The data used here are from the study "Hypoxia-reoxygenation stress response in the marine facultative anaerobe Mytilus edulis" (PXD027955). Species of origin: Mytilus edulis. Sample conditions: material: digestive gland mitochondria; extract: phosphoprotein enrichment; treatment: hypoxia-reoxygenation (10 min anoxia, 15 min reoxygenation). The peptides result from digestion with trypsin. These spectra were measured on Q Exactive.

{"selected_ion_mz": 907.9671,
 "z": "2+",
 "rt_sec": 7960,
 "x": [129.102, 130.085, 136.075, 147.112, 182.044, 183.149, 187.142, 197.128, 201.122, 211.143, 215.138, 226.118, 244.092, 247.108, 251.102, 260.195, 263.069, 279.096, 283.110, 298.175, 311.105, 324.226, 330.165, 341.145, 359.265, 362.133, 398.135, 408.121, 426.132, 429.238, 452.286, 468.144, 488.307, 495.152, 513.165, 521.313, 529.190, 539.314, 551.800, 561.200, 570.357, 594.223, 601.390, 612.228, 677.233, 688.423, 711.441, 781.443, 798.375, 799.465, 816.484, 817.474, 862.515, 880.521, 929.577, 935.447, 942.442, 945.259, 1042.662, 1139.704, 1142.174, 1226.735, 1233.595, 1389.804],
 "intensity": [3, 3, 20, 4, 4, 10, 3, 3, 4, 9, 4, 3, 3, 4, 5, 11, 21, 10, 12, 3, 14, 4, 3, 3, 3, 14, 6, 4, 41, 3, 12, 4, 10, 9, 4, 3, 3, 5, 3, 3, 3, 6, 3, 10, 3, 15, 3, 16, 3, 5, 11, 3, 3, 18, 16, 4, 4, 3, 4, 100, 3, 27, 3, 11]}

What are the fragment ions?
129.102 [y1-H2O]; 130.085 [y1-NH3]; 136.075 [immonium Y]; 147.112 [y1]; 183.149 [int PL-CO]; 201.122 [int SI]; 211.143 [int PL]; 251.102 [a2]; 260.195 [y2]; 263.069 [int DM(ox)]; 279.096 [b2]; 283.110 [int M(ox)Y-CO]; 298.175 [int SPL]; 311.105 [int M(ox)Y]; 324.226 [int PLL]; 330.165 [int SIE]; 359.265 [y3]; 362.133 [b3-CH4SO]; 398.135 [a3]; 408.121 [b3-H2O]; 426.132 [b3]; 452.286 [int PLLQ]; 488.307 [y4]; 513.165 [int DM(ox)YS]; 570.357 [y10^2]; 601.390 [y5]; 612.228 [b5-CH4SO]; 688.423 [y6]; 799.465 [y7-NH3]; 816.484 [y7]; 929.577 [y8]; 935.447 [b8-CH4SO]; 1042.662 [y9]; 1139.704 [y10]; 1226.735 [y11]; 1389.804 [y12]

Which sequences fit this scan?
YDM(ox)YSPLLQSIEVLK (confidence 99%)